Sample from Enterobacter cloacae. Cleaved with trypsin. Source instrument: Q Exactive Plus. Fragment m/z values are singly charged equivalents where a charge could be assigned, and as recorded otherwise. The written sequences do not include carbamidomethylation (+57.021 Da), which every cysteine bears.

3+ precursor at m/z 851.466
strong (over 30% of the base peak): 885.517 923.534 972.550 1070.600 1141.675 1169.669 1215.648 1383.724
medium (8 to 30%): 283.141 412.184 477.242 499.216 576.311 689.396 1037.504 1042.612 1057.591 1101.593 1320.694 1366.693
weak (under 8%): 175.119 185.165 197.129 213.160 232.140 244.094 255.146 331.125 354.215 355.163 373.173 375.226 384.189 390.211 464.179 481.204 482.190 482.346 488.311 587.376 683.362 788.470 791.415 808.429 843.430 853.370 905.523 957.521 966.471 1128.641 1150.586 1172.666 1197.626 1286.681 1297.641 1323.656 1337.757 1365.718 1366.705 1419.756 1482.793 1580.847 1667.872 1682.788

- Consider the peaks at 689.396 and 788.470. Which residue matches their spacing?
  The gap amounts to 99.074; the matching residue is valine (V) at residue mass 99.068.

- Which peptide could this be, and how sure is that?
  LVLRPGESAFVPANESPVLVSGTGR (high, 99%)

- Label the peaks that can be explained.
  {"1383.724": "y14", "1169.669": "b11", "885.517": "y9", "1070.600": "b10", "1141.675": "a11", "972.550": "y10", "923.534": "b9", "689.396": "y7", "477.242": "y5", "283.141": "internal-PAN", "576.311": "y6", "412.184": "internal-PANE", "1042.612": "a10", "1101.593": "y11", "1366.693": "y14-NH3", "499.216": "internal-PANES", "1286.681": "y13", "1667.872": "b16", "905.523": "b9-H2O", "788.470": "y8", "1482.793": "y15", "390.211": "y4", "197.129": "internal-VP", "1580.847": "b15", "244.094": "internal-NE", "1337.757": "b13", "175.119": "y1", "482.346": "b4", "331.125": "internal-NES", "683.362": "y14-H2O 2+", "213.160": "b2", "1365.718": "y14-H2O", "232.140": "y2", "1197.626": "y12-H2O", "185.165": "a2"}

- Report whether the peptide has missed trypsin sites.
  It has none.

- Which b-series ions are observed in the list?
  b2, b4, b9, b10, b11, b13, b15 and b16.